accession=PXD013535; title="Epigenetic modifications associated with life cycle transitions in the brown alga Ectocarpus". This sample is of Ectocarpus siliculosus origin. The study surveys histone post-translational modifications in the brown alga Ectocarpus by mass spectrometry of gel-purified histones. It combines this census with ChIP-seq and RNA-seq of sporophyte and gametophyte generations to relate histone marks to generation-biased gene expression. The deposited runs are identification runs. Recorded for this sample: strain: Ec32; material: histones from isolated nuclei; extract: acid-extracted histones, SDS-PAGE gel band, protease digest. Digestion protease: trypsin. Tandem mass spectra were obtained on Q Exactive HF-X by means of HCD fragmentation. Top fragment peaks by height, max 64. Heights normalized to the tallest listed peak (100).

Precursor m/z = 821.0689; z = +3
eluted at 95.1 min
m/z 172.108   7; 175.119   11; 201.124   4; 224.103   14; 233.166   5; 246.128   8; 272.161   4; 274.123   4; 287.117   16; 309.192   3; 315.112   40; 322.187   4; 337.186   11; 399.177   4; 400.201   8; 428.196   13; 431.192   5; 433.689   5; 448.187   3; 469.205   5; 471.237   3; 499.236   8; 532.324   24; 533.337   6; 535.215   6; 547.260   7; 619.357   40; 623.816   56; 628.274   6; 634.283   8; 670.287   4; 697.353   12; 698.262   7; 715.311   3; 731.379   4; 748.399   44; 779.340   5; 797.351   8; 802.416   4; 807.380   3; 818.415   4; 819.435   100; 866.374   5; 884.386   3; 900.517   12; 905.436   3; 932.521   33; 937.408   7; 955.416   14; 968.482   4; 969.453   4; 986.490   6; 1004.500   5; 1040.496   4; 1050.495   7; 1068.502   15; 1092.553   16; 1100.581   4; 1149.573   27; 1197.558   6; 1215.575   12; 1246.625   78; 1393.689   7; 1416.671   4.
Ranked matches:
1. YSSGGM[+15.9949]VVSALFPGC[+57.0215]IAESPLFR, 99%
Mods: oxidation on M6 and carbamidomethylation on C15
Elemental formula: C110H169N27O33S2
Calculated monoisotopic mass: 2460.1818 Da
Error: +1.3 ppm
Bonds covered: 14 of 22
From protein: protochlorophyllide reductase (POR, D8LBZ8)
Protein positions: 284-306
Species: Ectocarpus siliculosus
Neutral mass: 2460.185 Da
Peak assignments: 819.435 y7, 1246.625 y11, 623.816 y11(2+), 748.399 y6, 619.357 y5, 315.112 int PGC[+57.0215], 932.521 y8, 1149.573 y10, 532.324 y4, 1092.553 y9, 1068.502 b11, 955.416 b10, 428.196 int PGC[+57.0215]I, 697.353 y12(2+), 1215.575 b12, 175.119 y1, 246.128 int C[+57.0215]I-28, 634.283 b7-64, 797.351 b8, 499.236 int PGC[+57.0215]IA, 937.408 b10-18, 1050.495 b11-18, 1393.689 y12, 535.215 b6-64, 1197.558 b12-18, 628.274 int PGC[+57.0215]IAE, 1004.500 b11-64, 866.374 b9-18, 779.340 b8-18, 272.161 int SAL, 731.379 y6-17, 322.187 y2, 274.123 int C[+57.0215]I, 802.416 y7-17, 884.386 b9